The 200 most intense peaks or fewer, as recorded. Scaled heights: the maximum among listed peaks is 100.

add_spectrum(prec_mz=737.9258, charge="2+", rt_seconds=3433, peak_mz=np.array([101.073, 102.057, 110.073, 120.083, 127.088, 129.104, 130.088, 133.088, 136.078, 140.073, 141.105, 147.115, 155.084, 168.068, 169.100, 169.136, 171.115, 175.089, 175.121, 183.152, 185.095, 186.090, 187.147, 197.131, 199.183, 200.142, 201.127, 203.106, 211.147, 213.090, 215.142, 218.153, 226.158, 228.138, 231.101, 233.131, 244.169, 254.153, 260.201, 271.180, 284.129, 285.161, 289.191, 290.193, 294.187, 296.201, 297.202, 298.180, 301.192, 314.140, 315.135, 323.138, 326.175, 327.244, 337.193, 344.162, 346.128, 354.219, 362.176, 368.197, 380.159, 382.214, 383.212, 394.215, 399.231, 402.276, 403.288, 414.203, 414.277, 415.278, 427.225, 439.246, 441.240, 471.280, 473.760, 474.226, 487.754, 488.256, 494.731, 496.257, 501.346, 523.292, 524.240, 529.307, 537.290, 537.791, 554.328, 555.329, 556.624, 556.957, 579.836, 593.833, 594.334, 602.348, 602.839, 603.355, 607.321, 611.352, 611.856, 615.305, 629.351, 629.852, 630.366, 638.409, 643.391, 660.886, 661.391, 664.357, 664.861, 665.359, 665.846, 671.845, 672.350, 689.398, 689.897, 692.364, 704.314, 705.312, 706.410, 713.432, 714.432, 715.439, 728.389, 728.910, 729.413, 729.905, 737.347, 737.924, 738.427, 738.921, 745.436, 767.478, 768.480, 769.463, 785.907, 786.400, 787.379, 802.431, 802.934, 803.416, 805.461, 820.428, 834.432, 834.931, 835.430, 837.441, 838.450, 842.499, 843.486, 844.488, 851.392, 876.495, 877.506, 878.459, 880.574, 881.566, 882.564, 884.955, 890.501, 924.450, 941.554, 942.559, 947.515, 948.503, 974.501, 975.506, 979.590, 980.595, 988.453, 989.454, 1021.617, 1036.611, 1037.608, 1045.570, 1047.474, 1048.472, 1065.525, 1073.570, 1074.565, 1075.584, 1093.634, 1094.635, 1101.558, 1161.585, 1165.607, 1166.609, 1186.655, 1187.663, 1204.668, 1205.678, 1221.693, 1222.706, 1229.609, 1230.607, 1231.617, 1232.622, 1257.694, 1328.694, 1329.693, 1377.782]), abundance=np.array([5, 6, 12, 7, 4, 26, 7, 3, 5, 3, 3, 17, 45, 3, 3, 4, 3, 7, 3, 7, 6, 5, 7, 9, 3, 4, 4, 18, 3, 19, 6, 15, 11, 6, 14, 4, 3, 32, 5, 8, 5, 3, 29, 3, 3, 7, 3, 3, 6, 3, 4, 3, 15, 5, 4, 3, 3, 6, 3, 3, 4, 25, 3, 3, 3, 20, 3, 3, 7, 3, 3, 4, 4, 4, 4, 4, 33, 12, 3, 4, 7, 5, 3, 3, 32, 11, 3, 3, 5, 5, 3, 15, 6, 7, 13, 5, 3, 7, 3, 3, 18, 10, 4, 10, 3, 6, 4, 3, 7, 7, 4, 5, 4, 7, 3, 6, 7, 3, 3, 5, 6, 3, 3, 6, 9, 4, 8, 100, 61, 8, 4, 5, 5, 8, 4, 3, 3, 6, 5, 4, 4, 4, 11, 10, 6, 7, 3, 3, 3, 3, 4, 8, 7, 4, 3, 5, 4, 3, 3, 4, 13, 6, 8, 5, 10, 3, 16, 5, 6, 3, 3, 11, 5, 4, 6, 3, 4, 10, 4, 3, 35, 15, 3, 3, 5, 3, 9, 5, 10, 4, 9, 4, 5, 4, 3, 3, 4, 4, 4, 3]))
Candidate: PGVQGGPLMHVIAAK
Confidence in the match: very high, 99%
Competing matches: -
Calculated mass: 1473.8126 Da
Explained intensity: 57%
From protein: Serine hydroxymethyltransferase (glyA, A0A1D2KDI9)
Position in protein: 252-266
Measured neutral mass: 1473.837 Da
Termini: one end was not made by the enzyme
Assignments: [(101.073, "Q immonium"), (110.073, "H immonium"), (127.088, "a2"), (129.104, "y1-18"), (130.088, "y1-17"), (147.115, "y1"), (155.084, "b2"), (183.152, "int PL-28"), (186.090, "int QG"), (200.142, "y2-18"), (201.127, "y2-17"), (211.147, "int PL"), (218.153, "y2"), (226.158, "a3"), (228.138, "int VQ"), (254.153, "b3"), (271.180, "y3-18"), (285.161, "int GVQ"), (289.191, "y3"), (290.193, "y3 iso1"), (354.219, "a4"), (382.214, "b4"), (402.276, "y4"), (487.754, "b10^2+"), (488.256, "b10^2+ iso1"), (496.257, "b6"), (501.346, "y5"), (537.290, "b11^2+"), (537.791, "b11^2+ iso1"), (593.833, "b12^2+"), (594.334, "b12^2+ iso1"), (602.839, "y12-17^2+"), (611.352, "y12^2+"), (611.856, "y12^2+ iso1"), (629.351, "b13^2+"), (629.852, "b13^2+ iso1"), (638.409, "y6"), (660.886, "y13^2+"), (661.391, "y13^2+ iso1"), (689.398, "y14^2+"), (689.897, "y14^2+ iso1"), (729.413, "precursor-17^2+"), (737.924, "precursor^2+"), (738.427, "precursor^2+ iso1"), (837.441, "b9"), (838.450, "b9 iso1"), (974.501, "b10"), (975.506, "b10 iso1"), (979.590, "y9"), (980.595, "y9 iso1"), (1036.611, "y10"), (1037.608, "y10 iso1"), (1045.570, "a11"), (1073.570, "b11"), (1074.565, "b11 iso1"), (1093.634, "y11"), (1094.635, "y11 iso1"), (1186.655, "b12"), (1187.663, "b12 iso1"), (1204.668, "y12-17"), (1205.678, "y12-17 iso1"), (1221.693, "y12"), (1222.706, "y12 iso1"), (1257.694, "b13"), (1377.782, "y14")]

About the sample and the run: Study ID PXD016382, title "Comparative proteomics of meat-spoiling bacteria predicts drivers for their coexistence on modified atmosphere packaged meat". Experimental condition: material: bacterial cells; medium: meat simulation medium; time: exponential growth phase. Digestion: trypsin. Instrument used: Q Exactive HF-X. Fragmentation used: HCD.